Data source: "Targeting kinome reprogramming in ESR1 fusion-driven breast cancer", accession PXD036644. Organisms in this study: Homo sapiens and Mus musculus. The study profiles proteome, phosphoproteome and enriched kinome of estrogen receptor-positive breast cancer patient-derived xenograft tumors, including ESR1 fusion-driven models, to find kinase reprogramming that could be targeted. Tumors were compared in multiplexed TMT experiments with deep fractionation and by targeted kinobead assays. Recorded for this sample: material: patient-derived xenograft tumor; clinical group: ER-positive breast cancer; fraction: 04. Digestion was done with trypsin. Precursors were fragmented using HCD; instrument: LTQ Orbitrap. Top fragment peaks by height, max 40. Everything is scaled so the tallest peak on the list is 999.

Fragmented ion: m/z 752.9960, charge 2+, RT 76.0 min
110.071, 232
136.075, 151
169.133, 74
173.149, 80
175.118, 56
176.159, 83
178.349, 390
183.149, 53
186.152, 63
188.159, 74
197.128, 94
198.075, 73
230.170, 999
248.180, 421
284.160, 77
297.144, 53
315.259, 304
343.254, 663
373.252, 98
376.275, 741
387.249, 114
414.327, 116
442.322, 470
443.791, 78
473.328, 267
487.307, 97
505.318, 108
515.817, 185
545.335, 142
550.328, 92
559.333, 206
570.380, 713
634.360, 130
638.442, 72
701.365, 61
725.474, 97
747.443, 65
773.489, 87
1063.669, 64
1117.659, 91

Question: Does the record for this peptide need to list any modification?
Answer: Yes, this peptide has a TMT 6/10/11-plex tag on the N-terminus and a TMT 6/10/11-plex tag on K10.

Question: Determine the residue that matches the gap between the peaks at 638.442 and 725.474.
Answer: Between the peaks lies a gap of 87.032, matching serine (S), for which the residue mass is 87.032.

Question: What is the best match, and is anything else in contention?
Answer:
- (+229.16)-LVPVSPLPPK(+229.16) [0.99]

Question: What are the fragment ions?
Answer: [(169.133, "int. VP-CO"), (197.128, "int. VP"), (230.170, "intact tag"), (284.160, "int. PVS"), (315.259, "a1"), (343.254, "b1"), (376.275, "y1"), (414.327, "a2"), (442.322, "b2"), (473.328, "y2"), (570.380, "y3"), (638.442, "b4"), (725.474, "b5"), (1063.669, "y8")]

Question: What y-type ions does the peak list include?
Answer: y1, y2, y3 and y8.

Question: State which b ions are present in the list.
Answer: b1, b2, b4 and b5.

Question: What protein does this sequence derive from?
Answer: Adenylyltransferase and sulfurtransferase MOCS3 (MOCS3, O95396, Homo sapiens), residues 43 to 52.

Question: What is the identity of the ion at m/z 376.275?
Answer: That peak, m/z 376.275, is y1: the last residue (K), charge 1+.